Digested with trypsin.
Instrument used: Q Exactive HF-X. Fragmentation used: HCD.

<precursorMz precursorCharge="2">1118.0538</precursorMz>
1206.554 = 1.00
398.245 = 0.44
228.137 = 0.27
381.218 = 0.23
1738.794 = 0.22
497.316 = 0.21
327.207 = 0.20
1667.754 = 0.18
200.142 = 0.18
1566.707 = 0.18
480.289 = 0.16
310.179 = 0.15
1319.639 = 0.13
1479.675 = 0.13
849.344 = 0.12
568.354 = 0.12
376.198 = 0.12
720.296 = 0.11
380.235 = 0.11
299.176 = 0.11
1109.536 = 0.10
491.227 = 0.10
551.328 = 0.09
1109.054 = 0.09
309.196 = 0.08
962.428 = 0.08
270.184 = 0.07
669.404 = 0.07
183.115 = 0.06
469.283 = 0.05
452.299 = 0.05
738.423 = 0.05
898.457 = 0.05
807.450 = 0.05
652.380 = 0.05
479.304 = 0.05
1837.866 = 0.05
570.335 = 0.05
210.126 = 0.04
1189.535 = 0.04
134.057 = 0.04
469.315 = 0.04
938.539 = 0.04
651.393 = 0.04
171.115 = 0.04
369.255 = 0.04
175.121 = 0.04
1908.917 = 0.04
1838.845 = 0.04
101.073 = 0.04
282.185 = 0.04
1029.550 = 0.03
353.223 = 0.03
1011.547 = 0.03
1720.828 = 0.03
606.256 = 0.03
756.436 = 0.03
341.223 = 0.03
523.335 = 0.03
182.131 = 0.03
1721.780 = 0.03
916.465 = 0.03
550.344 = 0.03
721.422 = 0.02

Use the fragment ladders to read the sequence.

The precursor m/z of 1118.0538 at charge 2+ translates to a neutral mass of 2234.093 Da.

Reading from the C-terminal end, the y series starts at water plus a proton (19.018):
y1 175.121: +156.103 = R
y3 376.198: +201.077 = a gap that could be N + S
y4 491.227: +115.029 = D
y5 606.256: +115.029 = D
y6 720.296: +114.040 = N
y7 849.344: +129.048 = E
y8 962.428: +113.084 = L/I
y10 1206.554: +244.126 = a gap that could be F + P, or L/I + M
y11 1319.639: +113.085 = L/I
y12 1479.675: +160.036 = C(+57.02)
y13 1566.707: +87.032 = S
y14 1667.754: +101.047 = T
y15 1738.794: +71.040 = A
y16 1837.866: +99.072 = V
y17 1908.917: +71.051 = A
Last y ion to whole peptide (MH+): 326.18 = a gap, not read here

Here is the b series, read from the N-terminus and starting from a proton (1.007):
b2 228.137: +227.130 = a gap that could be A + R, or L/I + N, or Q + V
b3 327.207: +99.070 = V
b4 398.245: +71.038 = A
b5 497.316: +99.071 = V
b6 568.354: +71.038 = A
b7 669.404: +101.050 = T
b8 756.436: +87.032 = S
b9 916.465: +160.029 = C(+57.02)
b10 1029.550: +113.085 = L/I

Partial sequence: {227.130}VAVATSC(+57.02)L{244.126}LENDD{201.077}R. L is written for L/I.

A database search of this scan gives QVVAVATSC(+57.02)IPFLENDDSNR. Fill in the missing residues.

- QV: calculated 227.127, observed 227.130
- PF: calculated 244.121, observed 244.126
- SN: calculated 201.075, observed 201.077
Total: 2234.064 Da calculated, 2234.093 Da from the precursor.

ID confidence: very strong
Peak labels: 101.073: a1; 171.115: int. VA; 175.121: y1; 200.142: a2; 210.126: b2-H2O; 228.137: b2; 270.184: int. VVA; 309.196: b3-H2O; 310.179: b3-NH3; 327.207: b3; 341.223: int. VAVA; 369.255: int. VVAV; 376.198: y3; 380.235: b4-H2O; 381.218: b4-NH3; 398.245: b4; 479.304: b5-H2O; 480.289: b5-NH3; 491.227: y4; 497.316: b5; 550.344: b6-H2O; 551.328: b6-NH3; 568.354: b6; 606.256: y5; 651.393: b7-H2O; 652.380: b7-NH3; 669.404: b7; 720.296: y6; 738.423: b8-H2O; 756.436: b8; 849.344: y7; 898.457: b9-H2O; 916.465: b9; 962.428: y8; 1011.547: b10-H2O; 1029.550: b10; 1109.054: p-H2O++; 1109.536: p-NH3++; 1189.535: y10-NH3; 1206.554: y10; 1319.639: y11; 1479.675: y12; 1566.707: y13; 1667.754: y14; 1721.780: y15-NH3; 1738.794: y15; 1837.866: y16; 1908.917: y17